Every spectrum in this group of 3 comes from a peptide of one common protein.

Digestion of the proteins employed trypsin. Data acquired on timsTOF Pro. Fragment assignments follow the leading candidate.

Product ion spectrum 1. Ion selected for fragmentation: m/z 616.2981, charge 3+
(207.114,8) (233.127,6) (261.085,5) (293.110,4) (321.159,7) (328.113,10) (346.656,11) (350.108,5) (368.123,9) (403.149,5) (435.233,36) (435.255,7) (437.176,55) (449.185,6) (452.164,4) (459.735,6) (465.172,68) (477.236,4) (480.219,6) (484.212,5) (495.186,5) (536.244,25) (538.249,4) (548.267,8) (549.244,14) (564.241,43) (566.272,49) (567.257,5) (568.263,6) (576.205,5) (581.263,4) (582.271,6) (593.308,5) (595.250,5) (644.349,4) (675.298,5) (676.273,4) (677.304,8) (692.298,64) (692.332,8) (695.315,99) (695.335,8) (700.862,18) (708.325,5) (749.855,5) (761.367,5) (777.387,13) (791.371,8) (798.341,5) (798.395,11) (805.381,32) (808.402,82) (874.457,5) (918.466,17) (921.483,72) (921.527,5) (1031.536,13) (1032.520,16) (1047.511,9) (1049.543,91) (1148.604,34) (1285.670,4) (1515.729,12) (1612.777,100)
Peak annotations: a2 = 207.114 | y2-NH3 = 321.159 | internal PDD = 328.113 | y3 = 435.233 | internal PDDH = 465.172 | internal DHVQ = 480.219 | y4-H2O = 548.267 | y4-NH3 = 549.244 | internal PDDHV = 564.241 | y4 = 566.272 | y5-H2O = 677.304 | internal PDDHVQ = 692.298 | y11-NH3++ = 692.332 | y5 = 695.315 | y11++ = 700.862 | y12-NH3++ = 749.855 | y6-NH3 = 791.371 | b7 = 798.341 | y6 = 808.402 | y7 = 921.483 | y8-H2O = 1031.536 | y8-NH3 = 1032.520 | y8 = 1049.543 | y9 = 1148.604 | y10 = 1285.670 | y12 = 1515.729 | y13 = 1612.777
Hits:
1. SFPDDHVQLLEMPYR (confidence 99%)

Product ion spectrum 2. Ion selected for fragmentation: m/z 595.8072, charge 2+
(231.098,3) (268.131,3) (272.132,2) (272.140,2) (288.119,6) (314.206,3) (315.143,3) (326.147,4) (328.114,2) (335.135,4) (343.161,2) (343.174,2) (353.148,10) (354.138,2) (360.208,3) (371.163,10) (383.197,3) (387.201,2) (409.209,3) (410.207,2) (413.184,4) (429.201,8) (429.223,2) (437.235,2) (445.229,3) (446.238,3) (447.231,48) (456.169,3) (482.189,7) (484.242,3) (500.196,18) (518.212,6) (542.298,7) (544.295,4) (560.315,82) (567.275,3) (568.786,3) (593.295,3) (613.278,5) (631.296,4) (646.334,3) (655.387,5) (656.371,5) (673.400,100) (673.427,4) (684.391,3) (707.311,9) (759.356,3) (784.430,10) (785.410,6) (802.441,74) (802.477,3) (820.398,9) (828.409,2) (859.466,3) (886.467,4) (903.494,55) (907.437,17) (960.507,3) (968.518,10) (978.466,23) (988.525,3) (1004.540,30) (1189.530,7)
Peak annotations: internal TE = 231.098 | y2-NH3 = 272.132 | b3 = 288.119 | internal LIS = 314.206 | y3-NH3 = 343.174 | y4-H2O = 429.223 | internal TTEL = 445.229 | y4 = 447.231 | b5-H2O = 500.196 | b5 = 518.212 | y5-H2O = 542.298 | y5 = 560.315 | b6-H2O = 613.278 | b6 = 631.296 | y6-H2O = 655.387 | y6-NH3 = 656.371 | y6 = 673.400 | y7-H2O = 784.430 | y7-NH3 = 785.410 | y7 = 802.441 | y8-NH3 = 886.467 | y8 = 903.494 | y9 = 1004.540
Hits:
1. DATTELISANR (confidence 99%)
Likely co-fragmented peptide: VIASLDC[Carbamidomethyl]SAVR, 2+, precursor 595.81. Ions: y6 = 707.311 | y7 = 820.398 | y8 = 907.437 | y9 = 978.466

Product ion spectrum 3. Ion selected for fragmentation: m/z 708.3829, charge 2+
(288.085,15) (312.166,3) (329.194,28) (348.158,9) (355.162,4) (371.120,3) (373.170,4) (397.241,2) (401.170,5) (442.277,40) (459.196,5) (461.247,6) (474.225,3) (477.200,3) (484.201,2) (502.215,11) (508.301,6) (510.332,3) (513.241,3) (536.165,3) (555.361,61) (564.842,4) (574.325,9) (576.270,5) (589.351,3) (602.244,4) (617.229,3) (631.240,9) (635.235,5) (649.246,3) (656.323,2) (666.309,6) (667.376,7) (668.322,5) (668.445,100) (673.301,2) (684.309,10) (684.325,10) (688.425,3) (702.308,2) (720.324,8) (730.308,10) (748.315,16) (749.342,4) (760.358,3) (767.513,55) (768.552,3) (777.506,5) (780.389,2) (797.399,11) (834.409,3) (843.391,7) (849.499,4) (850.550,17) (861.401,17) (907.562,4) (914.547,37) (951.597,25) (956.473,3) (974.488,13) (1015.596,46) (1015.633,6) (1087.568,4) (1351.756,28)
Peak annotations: b3 = 288.085 | y3-NH3 = 312.166 | y3 = 329.194 | internal TM[Oxidation]V = 348.158 | a4 = 373.170 | b4 = 401.170 | y4 = 442.277 | internal DITM[Oxidation] = 477.200 | b5-H2O = 484.201 | b5 = 502.215 | y9++ = 508.301 | y5 = 555.361 | y10++ = 564.842 | b6-H2O = 631.240 | b6 = 649.246 | y6 = 668.445 | a7 = 720.324 | b7-H2O = 730.308 | b7 = 748.315 | y7 = 767.513 | b8-CH4SO = 797.399 | b8-H2O = 843.391 | y8-CH4SO = 850.550 | b8 = 861.401 | y8 = 914.547 | y9-CH4SO = 951.597 | b9-H2O = 956.473 | b9 = 974.488 | y9 = 1015.596 | b10 = 1087.568
Hits:
1. GDDITM[Oxidation]VIILPGR (confidence 99%)

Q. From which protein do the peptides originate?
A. Antithrombin-III (serpinc1, A0A8D0D527, Sander lucioperca).

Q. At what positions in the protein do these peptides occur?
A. DATTELISANR (150-160), SFPDDHVQLLEMPYR (277-291), GDDITMVIILPGR (292-304).

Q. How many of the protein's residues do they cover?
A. They account for 39 of the protein's 448 residues (9%).